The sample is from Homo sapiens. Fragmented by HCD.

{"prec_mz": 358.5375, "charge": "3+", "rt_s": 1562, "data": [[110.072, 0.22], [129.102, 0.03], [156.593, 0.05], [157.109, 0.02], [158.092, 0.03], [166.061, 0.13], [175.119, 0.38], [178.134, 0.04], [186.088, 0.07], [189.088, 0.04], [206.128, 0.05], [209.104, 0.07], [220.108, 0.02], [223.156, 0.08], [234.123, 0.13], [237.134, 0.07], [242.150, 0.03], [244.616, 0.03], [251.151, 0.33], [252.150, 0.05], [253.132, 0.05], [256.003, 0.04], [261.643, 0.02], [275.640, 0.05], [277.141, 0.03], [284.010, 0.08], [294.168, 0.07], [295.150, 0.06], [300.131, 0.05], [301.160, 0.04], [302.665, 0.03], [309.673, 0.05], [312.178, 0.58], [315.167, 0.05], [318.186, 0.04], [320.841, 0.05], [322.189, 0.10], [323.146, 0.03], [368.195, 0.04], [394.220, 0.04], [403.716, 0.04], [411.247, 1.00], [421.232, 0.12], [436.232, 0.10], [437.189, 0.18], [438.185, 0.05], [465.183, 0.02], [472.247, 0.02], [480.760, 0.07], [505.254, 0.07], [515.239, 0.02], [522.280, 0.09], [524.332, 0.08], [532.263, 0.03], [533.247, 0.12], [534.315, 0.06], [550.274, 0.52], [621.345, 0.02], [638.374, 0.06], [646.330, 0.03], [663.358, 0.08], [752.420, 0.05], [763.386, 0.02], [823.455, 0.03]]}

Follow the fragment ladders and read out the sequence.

Precursor m/z 358.5375 at 3+ works out to 1072.591 Da neutral mass.

y series (read from the C-terminus; start 19.018, water plus a proton):
y1 175.119: +156.101 = R
y2 312.178: +137.059 = H
y3 411.247: +99.069 = V
y4 524.332: +113.085 = L/I
y5 638.374: +114.042 = N
y6 752.420: +114.046 = N
y7 823.455: +71.035 = A
What is left from the last y ion to MH+: 250.14 = possibly H + L/I

For the b series, read from the N-terminus and start from a proton (1.007):
b2 251.151: +250.144 = possibly H + L/I
b3 322.189: +71.038 = A
b4 436.232: +114.043 = N
b5 550.274: +114.042 = N
b6 663.358: +113.084 = L/I
The whole peptide (MH+ - H2O) lies 392.23 above the last b ion, matching a gap, left open

That gives [250.144]ANNLVHR; these steps do not settle the rest. Leu and Ile weigh the same, so both are written L.

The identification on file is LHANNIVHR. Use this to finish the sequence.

250.144 = LH (calculated 250.143)
The peptide's calculated mass is 1072.589 Da.

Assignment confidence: almost certain
Fragment annotation: 110.072 = imm H | 156.593 = y2++ | 157.109 = y1-H2O | 158.092 = y1-NH3 | 175.119 = y1 | 186.088 = int. AN | 206.128 = y3++ | 209.104 = int. HA | 223.156 = a2 | 237.134 = int. VH | 251.151 = b2 | 275.640 = b5++ | 294.168 = y2-H2O | 295.150 = y2-NH3 | 300.131 = int. ANN | 312.178 = y2 | 320.841 = y8+++ | 322.189 = b3 | 323.146 = int. HAN | 368.195 = y6-NH3++ | 394.220 = y3-NH3 | 403.716 = y7-NH3++ | 411.247 = y3 | 436.232 = b4 | 437.189 = int. HANN | 472.247 = y8-NH3++ | 480.760 = y8++ | 522.280 = a5 | 524.332 = y4 | 532.263 = b5-H2O | 533.247 = b5-NH3 | 550.274 = b5 | 621.345 = y5-NH3 | 638.374 = y5 | 646.330 = b6-NH3 | 663.358 = b6 | 752.420 = y6 | 823.455 = y7